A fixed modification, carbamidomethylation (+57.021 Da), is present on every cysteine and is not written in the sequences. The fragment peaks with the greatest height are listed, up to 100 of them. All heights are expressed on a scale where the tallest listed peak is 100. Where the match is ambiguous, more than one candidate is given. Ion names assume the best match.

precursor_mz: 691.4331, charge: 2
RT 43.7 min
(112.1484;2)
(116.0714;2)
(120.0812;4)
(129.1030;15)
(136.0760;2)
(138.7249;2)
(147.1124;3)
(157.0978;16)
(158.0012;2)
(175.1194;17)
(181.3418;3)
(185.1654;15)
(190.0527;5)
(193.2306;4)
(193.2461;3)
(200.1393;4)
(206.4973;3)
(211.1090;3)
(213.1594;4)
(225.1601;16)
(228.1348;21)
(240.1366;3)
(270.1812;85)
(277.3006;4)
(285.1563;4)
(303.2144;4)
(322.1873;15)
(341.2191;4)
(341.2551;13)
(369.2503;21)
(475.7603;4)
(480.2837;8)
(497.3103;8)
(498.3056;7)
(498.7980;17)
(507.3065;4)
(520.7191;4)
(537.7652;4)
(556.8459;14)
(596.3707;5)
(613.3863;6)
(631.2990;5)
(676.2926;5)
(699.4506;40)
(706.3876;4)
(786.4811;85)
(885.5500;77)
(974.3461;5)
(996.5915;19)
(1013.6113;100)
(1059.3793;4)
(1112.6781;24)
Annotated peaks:
- 129.1030: a2+
- 157.0978: b2+
- 175.1194: y1+
- 185.1654: internal VL-CO
- 200.1393: internal VQ-CO
- 213.1594: internal VL
- 228.1348: internal VQ
- 270.1812: b3+
- 303.2144: y2+
- 341.2191: y6-H2O++
- 341.2551: a4+
- 369.2503: b4+
- 480.2837: b5-NH3+
- 497.3103: b5+
- 498.3056: y9-H2O++
- 498.7980: y9-NH3++
- 507.3065: y9++
- 556.8459: y10++
- 596.3707: b6+
- 613.3863: y11++
- 699.4506: y6+
- 786.4811: y7+
- 885.5500: y8+
- 996.5915: y9-NH3+
- 1013.6113: y9+
- 1112.6781: y10+
Suggested sequence: GVLVQVSPSLVKR (secure, 99%)
PTMs: none
Chemical formula: C62H112N18O17
Calculated monoisotopic mass: 1380.8453 Da
Precursor mass error: +4.6 ppm
Intensity explained: 85%
Observed mass: 1380.852 Da
Stretches of unproven order: G1-V2, P8-V11

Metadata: Species of origin: Homo sapiens. How were the ions fragmented? By HCD.